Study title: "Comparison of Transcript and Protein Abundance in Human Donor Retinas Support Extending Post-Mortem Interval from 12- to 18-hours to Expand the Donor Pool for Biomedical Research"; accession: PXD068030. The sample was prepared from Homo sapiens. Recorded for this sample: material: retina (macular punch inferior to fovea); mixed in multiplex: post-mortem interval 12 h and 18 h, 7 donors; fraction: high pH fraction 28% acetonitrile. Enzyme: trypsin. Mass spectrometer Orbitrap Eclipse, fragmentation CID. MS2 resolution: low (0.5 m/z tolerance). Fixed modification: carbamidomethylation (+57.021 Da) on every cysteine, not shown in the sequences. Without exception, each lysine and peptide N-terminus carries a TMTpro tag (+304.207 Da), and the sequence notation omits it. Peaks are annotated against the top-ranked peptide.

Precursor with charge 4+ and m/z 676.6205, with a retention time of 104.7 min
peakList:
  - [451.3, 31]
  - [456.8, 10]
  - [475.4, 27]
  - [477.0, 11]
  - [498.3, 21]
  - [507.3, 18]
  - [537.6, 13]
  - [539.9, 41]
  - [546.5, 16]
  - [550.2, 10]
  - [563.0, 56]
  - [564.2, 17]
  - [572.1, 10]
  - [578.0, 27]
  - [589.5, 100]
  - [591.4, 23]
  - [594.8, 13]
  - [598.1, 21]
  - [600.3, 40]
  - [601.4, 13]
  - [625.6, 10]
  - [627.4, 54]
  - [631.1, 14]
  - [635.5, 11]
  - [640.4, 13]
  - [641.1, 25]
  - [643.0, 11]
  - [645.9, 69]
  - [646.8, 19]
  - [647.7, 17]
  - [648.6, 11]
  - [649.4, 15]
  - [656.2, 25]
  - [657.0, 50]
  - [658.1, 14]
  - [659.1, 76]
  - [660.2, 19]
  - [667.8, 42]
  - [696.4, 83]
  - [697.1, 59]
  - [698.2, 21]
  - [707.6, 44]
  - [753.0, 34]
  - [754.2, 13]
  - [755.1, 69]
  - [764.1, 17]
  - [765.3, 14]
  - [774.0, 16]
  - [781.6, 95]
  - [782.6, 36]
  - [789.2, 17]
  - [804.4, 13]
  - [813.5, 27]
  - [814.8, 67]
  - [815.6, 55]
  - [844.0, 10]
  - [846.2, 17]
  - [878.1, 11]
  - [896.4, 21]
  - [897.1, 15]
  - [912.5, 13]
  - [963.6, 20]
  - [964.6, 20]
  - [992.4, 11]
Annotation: 539.9: y6 2+ | 696.4: y9 2+ +TIV | 753.0: y10 2+ +I | 781.6: y11 2+ +G | 846.2: y12 2+ +E | 896.4: y13 2+ +T | 912.5: b5 | 657.0: b9 2+ | 707.6: b10 2+ +T | 764.1: b11 2+ +I | 813.5: b12 2+ +V | 878.1: b13 2+ +E | 589.5: y2-H2O or y7 2+
Match: MTDIM(ox)TEGITIVEDINKR
Assignment confidence: 0.70
Alternative assignments: M(ox)TDIMTEGITIVEDINKR [0.30]
The peaks do not settle the modification site.
Protein: Syntaxin-binding protein 1 (STXBP1, P61764)
Location: 47-64
Neutral mass: 2702.453 Da